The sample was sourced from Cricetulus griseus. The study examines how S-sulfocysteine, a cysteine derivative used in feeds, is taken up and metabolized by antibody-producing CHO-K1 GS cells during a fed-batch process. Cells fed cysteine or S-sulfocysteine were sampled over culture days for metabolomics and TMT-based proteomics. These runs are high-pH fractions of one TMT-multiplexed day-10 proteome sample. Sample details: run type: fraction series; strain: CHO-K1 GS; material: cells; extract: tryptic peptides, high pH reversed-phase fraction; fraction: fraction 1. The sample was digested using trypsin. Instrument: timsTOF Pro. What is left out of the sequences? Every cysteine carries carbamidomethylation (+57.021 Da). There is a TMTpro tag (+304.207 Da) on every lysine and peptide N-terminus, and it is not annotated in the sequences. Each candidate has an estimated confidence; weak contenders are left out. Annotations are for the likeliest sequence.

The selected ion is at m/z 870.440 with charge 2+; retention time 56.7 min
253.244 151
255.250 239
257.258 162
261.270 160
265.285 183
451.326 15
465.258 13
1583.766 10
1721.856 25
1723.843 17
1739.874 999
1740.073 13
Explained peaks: 451.326 is y1, 1739.874 is precursor
Leading candidate: CSETQYESK
Assignment confidence: tentative
Competing matches: none
Precursor neutral mass: 1738.865 Da